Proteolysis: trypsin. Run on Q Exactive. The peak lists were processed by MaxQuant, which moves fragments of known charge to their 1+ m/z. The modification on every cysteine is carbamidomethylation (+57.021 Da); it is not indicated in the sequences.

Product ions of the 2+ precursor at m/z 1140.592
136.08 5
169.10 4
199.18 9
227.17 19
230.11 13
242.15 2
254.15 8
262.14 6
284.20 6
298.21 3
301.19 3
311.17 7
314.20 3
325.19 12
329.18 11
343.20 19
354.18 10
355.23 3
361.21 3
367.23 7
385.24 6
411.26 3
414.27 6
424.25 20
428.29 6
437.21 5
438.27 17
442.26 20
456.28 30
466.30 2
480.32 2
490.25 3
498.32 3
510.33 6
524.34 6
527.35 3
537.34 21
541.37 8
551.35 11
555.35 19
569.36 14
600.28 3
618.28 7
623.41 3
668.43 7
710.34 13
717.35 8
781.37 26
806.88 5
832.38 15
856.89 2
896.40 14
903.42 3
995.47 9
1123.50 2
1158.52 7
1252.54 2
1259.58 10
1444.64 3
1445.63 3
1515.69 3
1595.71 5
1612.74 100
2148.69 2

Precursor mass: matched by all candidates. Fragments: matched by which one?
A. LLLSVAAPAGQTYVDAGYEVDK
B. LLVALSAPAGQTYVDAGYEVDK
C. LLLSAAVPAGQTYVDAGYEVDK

C - LLLSAAVPAGQTYVDAGYEVDK. The counts of b and y ions that match are 15 for A, 15 for B and 17 for C.

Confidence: very high, 99%
Ions assigned:
mz,ion
262.14,y2
361.21,y3
490.25,y4
710.34,y6
781.37,y7
896.40,y8
995.47,y9
1158.52,y10
1259.58,y11
1444.64,y13
1515.69,y14
1612.74,y15
806.88,y15^2+
227.17,b2
498.32,b5
569.36,b6
668.43,b7
343.20,y3-H2O
1595.71,y15-NH3
480.32,b5-H2O
551.35,b6-H2O
199.18,a2
541.37,a6
169.10,PA internal
230.11,QT internal
242.15,AAV internal
325.19,VPAG internal
329.18,SAAV internal
354.18,PAGQ internal
385.24,LLSA internal
618.28,PAGQTY internal
136.08,imm(Y)